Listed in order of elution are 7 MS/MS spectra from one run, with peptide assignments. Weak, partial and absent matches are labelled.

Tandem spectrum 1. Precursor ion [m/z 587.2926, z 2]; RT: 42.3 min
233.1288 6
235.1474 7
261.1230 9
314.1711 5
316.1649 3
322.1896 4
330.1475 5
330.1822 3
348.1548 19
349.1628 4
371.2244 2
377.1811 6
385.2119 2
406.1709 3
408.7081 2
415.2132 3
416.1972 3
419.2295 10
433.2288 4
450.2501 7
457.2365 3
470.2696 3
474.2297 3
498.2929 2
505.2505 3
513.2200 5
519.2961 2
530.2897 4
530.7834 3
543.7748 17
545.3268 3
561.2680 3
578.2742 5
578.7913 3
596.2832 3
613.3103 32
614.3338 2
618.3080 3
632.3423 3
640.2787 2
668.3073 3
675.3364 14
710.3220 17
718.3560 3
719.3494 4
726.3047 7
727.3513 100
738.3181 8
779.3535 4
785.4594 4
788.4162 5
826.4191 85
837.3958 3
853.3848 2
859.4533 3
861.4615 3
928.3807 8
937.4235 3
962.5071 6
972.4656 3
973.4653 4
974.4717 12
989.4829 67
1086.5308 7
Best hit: SPYVNYQFR
Confidence: near certain, 99%
Runners-up: nothing close
Precursor mass error: +7.8 ppm
Matched intensity: 68%
Stretches of unproven order: F8-R9
Fragment matches:
mz,ion
727.3513,y5
826.4191,y6
989.4829,y7
613.3103,y4
348.1548,b3
543.7748,y8^2+
710.3220,y5-17
261.1230,int PY
450.2501,y3
1086.5308,y8
377.1811,int YVN
233.1288,int PY-28
578.2742,p-18^2+
330.1475,b3-18
322.1896,y2
406.1709,int NYQ
561.2680,b5
596.2832,y4-17
972.4656,y7-17

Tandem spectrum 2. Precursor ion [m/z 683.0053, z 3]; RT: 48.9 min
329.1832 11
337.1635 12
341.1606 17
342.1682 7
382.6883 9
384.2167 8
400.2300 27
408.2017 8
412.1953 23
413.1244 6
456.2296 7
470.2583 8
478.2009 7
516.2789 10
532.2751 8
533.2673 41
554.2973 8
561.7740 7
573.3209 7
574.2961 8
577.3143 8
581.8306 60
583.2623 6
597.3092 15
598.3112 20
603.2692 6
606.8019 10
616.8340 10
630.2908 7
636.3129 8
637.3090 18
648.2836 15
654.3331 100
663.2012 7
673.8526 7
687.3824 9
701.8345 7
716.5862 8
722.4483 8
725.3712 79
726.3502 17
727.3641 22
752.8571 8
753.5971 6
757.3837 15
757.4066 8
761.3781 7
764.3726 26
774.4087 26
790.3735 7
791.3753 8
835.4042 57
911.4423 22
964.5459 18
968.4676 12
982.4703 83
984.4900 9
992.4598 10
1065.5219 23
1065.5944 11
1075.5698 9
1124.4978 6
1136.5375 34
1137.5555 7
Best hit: GAVEAAHQAFPGWAGQS[-18.0106]PGAR
Confidence: very likely, 85%
Runners-up: none of these [long shot, 15%]
Precursor mass error: +5.9 ppm
Matched intensity: 57%
Stretches of unproven order: G1-H7, Q16-S17, P18-R21
Fragment matches:
mz,ion
654.3331,y7
982.4703,b10
725.3712,y8
835.4042,b9
533.2673,y11^2+
1136.5375,b12
400.2300,y4
764.3726,b8
1065.5219,y11
412.1953,int PGWA
911.4423,y9
637.3090,y7-17
341.1606,int PGW
597.3092,y6
968.4676,y10
337.1635,int AHQ
606.8019,y12^2+
382.6883,b8^2+
408.2017,int AAHQ
636.3129,b7
456.2296,y9^2+

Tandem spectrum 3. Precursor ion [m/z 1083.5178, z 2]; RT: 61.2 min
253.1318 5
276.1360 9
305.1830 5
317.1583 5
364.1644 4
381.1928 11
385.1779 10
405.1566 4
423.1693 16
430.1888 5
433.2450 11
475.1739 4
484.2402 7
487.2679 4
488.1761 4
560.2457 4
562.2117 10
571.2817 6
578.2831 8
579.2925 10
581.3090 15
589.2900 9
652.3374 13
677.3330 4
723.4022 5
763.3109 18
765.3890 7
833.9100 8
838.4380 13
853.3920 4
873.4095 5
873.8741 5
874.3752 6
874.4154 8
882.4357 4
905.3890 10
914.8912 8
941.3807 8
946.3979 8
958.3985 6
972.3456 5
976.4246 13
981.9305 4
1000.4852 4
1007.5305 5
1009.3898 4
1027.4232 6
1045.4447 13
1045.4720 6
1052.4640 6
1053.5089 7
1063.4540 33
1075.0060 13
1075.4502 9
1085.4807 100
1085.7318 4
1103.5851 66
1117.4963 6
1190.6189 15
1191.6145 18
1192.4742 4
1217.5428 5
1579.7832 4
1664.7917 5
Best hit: DSLSVSSNDASPPASVASLQPH
Confidence: near certain, 99%
Runners-up: nothing close
Precursor mass error: -1.2 ppm
Matched intensity: 43%
Stretches of unproven order: D1-S4, S7-D9, P12-A14, S15-V16, S18-L19, P21-H22
Fragment matches:
mz,ion
1103.5851,y11
1063.4540,b11
1191.6145,y12 M+1
1190.6189,y12
581.3090,y5
976.4246,b10
1075.0060,p-17^2+
652.3374,y6
838.4380,y8
1045.4447,b11-18
381.1928,y3
385.1779,b4-18
905.3890,b9
589.2900,b6
484.2402,b5-18
958.3985,b10-18
571.2817,b6-18
253.1318,y2
1664.7917,y17
364.1644,y3-17
882.4357,y18^2+

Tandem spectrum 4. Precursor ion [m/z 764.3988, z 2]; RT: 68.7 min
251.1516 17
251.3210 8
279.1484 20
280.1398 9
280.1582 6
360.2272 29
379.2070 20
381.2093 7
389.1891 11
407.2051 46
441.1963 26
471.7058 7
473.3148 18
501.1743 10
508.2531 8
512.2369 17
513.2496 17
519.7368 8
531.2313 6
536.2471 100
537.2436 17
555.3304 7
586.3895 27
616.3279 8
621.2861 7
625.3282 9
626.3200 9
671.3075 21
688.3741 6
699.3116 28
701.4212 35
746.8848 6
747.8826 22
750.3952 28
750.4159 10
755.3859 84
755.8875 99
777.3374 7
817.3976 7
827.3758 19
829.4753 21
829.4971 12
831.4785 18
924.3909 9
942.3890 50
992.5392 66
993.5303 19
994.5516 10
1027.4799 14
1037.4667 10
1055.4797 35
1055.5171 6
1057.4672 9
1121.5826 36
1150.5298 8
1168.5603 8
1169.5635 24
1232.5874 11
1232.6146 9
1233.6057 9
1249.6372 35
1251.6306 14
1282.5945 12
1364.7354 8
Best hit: [+27.9949]-HLQEYQDLLNVK
Confidence: likely, 75%
Runners-up: none of these [long shot, 25%]
Fragment matches:
mz,ion
536.2471,b4
755.8875,p-17^2+
755.3859,p-18^2+
992.5392,y8
942.3890,b7
407.2051,b3
1121.5826,y9
701.4212,y6
1249.6372,y10
1055.4797,b8
360.2272,y3
699.3116,b5
586.3895,y5
829.4753,y7
279.1484,b2
379.2070,a3
827.3758,b6
473.3148,y4
251.1516,a2
1027.4799,a8
1282.5945,b10
389.1891,b3-18
1037.4667,b8-18
1232.6146,y10-17
924.3909,b7-18
625.3282,y10^2+
616.3279,y10-18^2+
508.2531,a4
1150.5298,b9-18
519.7368,b8-17^2+
1168.5603,b9
471.7058,b7^2+

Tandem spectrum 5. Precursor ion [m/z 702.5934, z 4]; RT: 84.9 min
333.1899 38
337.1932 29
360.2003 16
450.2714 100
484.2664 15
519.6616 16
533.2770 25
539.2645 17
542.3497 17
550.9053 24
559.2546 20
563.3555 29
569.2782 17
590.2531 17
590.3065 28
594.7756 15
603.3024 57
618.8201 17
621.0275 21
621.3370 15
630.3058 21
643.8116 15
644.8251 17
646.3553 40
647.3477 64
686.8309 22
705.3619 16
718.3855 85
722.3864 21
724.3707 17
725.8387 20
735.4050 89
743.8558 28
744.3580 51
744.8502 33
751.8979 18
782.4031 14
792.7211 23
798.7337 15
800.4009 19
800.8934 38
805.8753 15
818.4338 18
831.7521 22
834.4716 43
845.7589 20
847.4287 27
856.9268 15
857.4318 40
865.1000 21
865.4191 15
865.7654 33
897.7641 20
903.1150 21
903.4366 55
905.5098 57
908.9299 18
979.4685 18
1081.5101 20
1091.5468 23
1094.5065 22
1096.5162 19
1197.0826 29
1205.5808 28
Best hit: VDTVNHLADELIN[+0.9840]SGHSDAATIAEWK
Confidence: likely, 80%
Runners-up: none of these [long shot, 20%]
Fragment matches:
mz,ion
903.4366,y25^3+
744.3580,y14^2+
646.3553,y5
857.4318,y16^2+
800.8934,y15^2+
333.1899,y2
1197.0826,y22^2+
533.2770,y4
1091.5468,y10
686.8309,y13^2+
1094.5065,b10
865.1000,y24^3+
1081.5101,b21^2+
818.4338,y7
979.4685,y18^2+

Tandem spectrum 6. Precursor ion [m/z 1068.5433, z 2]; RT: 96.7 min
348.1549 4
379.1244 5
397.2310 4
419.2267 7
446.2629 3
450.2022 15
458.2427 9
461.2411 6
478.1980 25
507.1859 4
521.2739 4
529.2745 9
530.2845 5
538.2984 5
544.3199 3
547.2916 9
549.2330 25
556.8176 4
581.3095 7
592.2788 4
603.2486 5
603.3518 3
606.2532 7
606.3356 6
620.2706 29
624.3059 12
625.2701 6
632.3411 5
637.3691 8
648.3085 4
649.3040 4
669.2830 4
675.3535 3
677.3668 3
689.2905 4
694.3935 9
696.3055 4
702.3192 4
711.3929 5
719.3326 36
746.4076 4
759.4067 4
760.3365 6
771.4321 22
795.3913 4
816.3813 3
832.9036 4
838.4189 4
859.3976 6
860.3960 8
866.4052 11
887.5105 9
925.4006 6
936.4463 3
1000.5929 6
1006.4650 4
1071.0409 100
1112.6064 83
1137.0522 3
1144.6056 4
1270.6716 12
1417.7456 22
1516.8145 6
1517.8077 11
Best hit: INC[+47.9847]VAAVFSAPPFPAAIGSQK
Confidence: very likely, 85%
Runners-up: none of these [long shot, 15%]
Precursor mass error: -0.0 ppm
Matched intensity: 51%
Stretches of unproven order: I1-C3, S9-A10, P11-F13, P14-A15, A16-I17, G18-K21
Fragment matches:
mz,ion
1112.6064,y11
719.3326,b7
620.2706,b6
549.2330,b5
478.1980,b4
771.4321,y8
1417.7456,y14
450.2022,a4
1270.6716,y13
866.4052,b8
1517.8077,y15 M+1
581.3095,int PPFPAA
419.2267,y4
1516.8145,y15
603.2486,b6-17
379.1244,b3
1006.4650,b10-18
556.8176,y11^2+
702.3192,b7-17
592.2788,a6
603.3518,y6

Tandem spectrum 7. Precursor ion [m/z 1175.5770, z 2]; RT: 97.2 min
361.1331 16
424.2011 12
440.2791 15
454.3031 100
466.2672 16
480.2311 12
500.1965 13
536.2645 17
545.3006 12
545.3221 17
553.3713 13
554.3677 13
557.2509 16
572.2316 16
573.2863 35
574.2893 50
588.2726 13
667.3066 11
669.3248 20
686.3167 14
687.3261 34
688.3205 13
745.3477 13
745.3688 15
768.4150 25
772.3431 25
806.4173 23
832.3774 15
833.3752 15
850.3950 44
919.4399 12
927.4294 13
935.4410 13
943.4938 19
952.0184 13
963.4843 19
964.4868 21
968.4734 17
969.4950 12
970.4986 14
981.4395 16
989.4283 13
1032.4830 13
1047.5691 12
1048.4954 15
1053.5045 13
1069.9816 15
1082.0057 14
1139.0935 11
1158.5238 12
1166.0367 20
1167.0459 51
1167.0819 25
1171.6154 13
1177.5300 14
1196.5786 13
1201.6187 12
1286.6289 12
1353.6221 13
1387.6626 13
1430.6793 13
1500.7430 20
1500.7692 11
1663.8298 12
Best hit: DSTGLVNYLTDDLN[+0.9840]TC[+71.0371]VPLPK
Confidence: very likely, 95%
Runners-up: nothing close
Precursor mass error: -0.7 ppm
Matched intensity: 37%
Stretches of unproven order: D1-G4, L5-V6, D12-L13, N14-C16, P18-K21
Fragment matches:
mz,ion
454.3031,y4
850.3950,b8
573.2863,b6
687.3261,b7
1167.0819,p-17^2+
964.4868,b9 M+1
669.3248,b7-18
963.4843,b9
943.4938,y8
361.1331,b4
832.3774,b8-18
833.3752,b8-17
1387.6626,y12
553.3713,y5
1171.6154,y10
1663.8298,y14
1286.6289,y11
1500.7692,y13

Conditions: Sampled organism(s): Homo sapiens. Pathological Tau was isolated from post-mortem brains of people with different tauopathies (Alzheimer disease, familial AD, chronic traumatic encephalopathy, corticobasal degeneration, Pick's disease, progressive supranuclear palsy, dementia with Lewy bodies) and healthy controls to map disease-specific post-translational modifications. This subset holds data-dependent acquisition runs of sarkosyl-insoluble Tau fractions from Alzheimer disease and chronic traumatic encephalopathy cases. Sample conditions: material: cerebral cortex; clinical group: chronic traumatic encephalopathy; extract: sarkosyl-insoluble fraction. Proteins were digested with trypsin. Instrument: timsTOF Pro.